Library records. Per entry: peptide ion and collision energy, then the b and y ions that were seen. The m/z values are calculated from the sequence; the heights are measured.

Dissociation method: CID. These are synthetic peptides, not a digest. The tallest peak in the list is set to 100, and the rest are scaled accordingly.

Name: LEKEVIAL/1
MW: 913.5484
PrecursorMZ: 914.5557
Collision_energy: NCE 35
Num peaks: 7
371.229 3 b3
500.271 10 b4
599.340 29 b5
672.429 10 y6
712.424 86 b6
783.461 100 b7
801.472 4 y7

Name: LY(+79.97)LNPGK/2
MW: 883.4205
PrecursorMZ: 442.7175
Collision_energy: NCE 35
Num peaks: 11
147.113 5 y1
204.134 5 y2
301.187 77 y3
357.121 88 b2
415.230 26 y4
470.205 21 b3
528.314 100 y5
584.248 47 b4
681.301 2 b5
738.322 14 b6
771.344 31 y6

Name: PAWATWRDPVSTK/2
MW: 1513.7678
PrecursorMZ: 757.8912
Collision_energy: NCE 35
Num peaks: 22
248.160 1 y2
335.193 8 y3
355.176 3 b3
426.214 4 b4
527.261 1 b5
531.314 68 y5
590.799 2 b10++
646.341 4 y6
673.846 12 y11++
709.365 4 y12++
713.341 2 b6
802.442 3 y7
869.442 5 b7
984.469 100 b8
988.521 5 y8
1081.521 1 b9
1089.569 8 y9
1160.606 4 y10
1180.590 12 b10
1267.622 4 b11
1346.685 1 y11
1368.670 3 b12

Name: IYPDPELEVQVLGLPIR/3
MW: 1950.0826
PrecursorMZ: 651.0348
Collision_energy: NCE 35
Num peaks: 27
249.674 6 y4++
277.155 10 b2
278.184 1 y5++
334.726 4 y6++
384.261 2 y7++
385.256 32 y3
448.290 2 y8++
489.234 3 b4
498.340 23 y4
555.361 100 y5
562.345 5 y10++
586.287 9 b5
618.887 8 y11++
668.445 23 y6
683.409 1 y12++
715.330 4 b6
731.935 2 y13++
767.514 9 y7
789.448 1 y14++
828.414 7 b7
837.975 60 y15++
895.572 3 y8
957.456 6 b8
1056.525 4 b9
1184.583 11 b10
1283.652 16 b11
1453.757 4 b13

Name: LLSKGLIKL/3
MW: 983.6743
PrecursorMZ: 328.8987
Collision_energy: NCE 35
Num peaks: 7
227.175 12 b2
306.708 1 b6++
373.281 2 y3
379.760 100 y7++
427.297 2 b8++
436.302 57 y8++
543.386 2 y5

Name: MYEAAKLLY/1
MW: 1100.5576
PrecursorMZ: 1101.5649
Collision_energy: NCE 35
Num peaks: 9
424.154 2 b3
495.191 6 b4
536.344 5 y4
566.228 15 b5
607.381 3 y5
678.419 3 y6
694.323 12 b6
807.407 71 b7
920.491 100 b8

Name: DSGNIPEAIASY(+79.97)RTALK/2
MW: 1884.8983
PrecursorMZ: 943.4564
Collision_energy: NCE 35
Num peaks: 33
331.234 2 y3
374.131 10 b4
432.282 2 y4
487.215 20 b5
584.267 3 b6
587.305 6 y10++
588.383 4 y5
651.826 9 y11++
700.353 100 y12++
713.310 4 b7
756.895 27 y13++
778.343 4 b14++
784.347 7 b8
813.862 17 b15++
831.412 8 y6
842.427 44 y15++
870.404 9 b16++
885.943 94 y16++
897.431 12 b9
918.444 18 y7
968.468 3 b10
989.482 35 y8
1055.500 5 b11
1102.566 12 y9
1173.603 22 y10
1298.530 1 b12
1302.645 6 y11
1399.698 86 y12
1454.631 3 b13
1512.782 2 y13
1555.679 2 b14
1626.825 6 y14
1739.800 7 b16

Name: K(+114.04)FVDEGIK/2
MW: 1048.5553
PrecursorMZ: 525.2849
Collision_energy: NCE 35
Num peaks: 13
260.197 2 y2
317.218 21 y3
390.214 33 b2
404.216 2 y7++
446.261 71 y4
489.282 29 b3
561.288 45 y5
604.309 51 b4
660.356 100 y6
733.352 13 b5
790.373 5 b6
807.425 25 y7
903.457 21 b7

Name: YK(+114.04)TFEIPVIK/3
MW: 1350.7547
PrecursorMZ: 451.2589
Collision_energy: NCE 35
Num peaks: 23
136.074 3 immonium Y
147.113 7 y1
228.663 100 y4++
260.197 32 y2
285.205 19 y5++
327.666 23 b4++
349.726 6 y6++
359.265 15 y3
392.187 67 b5++
406.208 7 b2
423.260 32 y7++
456.318 75 y4
473.784 7 y8++
497.256 7 b7++
507.256 6 b3
546.790 4 b8++
569.402 47 y5
594.853 2 y9++
603.332 10 b9++
654.325 11 b4
698.445 24 y6
783.367 97 b5
896.451 32 b6

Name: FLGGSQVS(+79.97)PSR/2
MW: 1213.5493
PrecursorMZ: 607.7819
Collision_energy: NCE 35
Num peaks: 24
175.119 3 y1
261.160 28 b2
262.151 9 y2
313.139 3 y5++
318.181 6 b3
359.204 27 y3
375.203 5 b4
377.168 5 y6++
420.684 2 y7++
449.195 1 y8++
462.235 8 b5
526.202 44 y4
534.248 16 y10++
590.293 52 b6
625.271 14 y5
689.362 20 b7
753.329 3 y6
840.361 13 y7
856.360 25 b8
897.383 12 y8
953.413 2 b9
954.404 100 y9
1040.445 4 b10
1067.488 3 y10

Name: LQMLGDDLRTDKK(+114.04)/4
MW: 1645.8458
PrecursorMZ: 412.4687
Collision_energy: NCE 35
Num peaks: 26
131.081 3 y1++
242.150 32 b2
261.156 2 y1
292.175 22 y6+++
330.517 8 y7+++
368.860 12 y8+++
373.190 18 b3
381.217 10 y5++
387.867 12 y9+++
389.251 4 y2
425.561 15 y10+++
437.759 24 y6++
462.906 10 b12+++
469.242 90 y11+++
486.274 11 b4
495.272 16 y7++
504.278 3 y3
511.928 65 y12+++
543.296 3 b5
552.786 18 y8++
572.295 4 b10++
581.297 100 y9++
629.808 2 b11++
637.839 28 y10++
658.323 2 b6
773.350 4 b7

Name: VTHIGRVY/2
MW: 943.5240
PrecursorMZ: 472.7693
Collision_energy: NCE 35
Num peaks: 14
182.081 3 y1
201.123 2 b2
332.698 6 b6++
338.182 15 b3
372.711 100 y6++
382.232 15 b7++
423.235 26 y7++
437.251 1 y3
451.266 11 b4
494.272 39 y4
607.356 31 y5
664.389 2 b6
744.415 11 y6
763.457 4 b7

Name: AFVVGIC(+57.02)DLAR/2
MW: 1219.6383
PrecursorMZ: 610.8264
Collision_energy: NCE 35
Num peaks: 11
219.113 19 b2
318.181 2 b3
417.250 1 b4
474.267 2 y4
501.774 2 y9++
587.355 1 b6
634.298 5 y5
747.382 3 y6
804.403 7 y7
903.472 3 y8
975.497 100 b9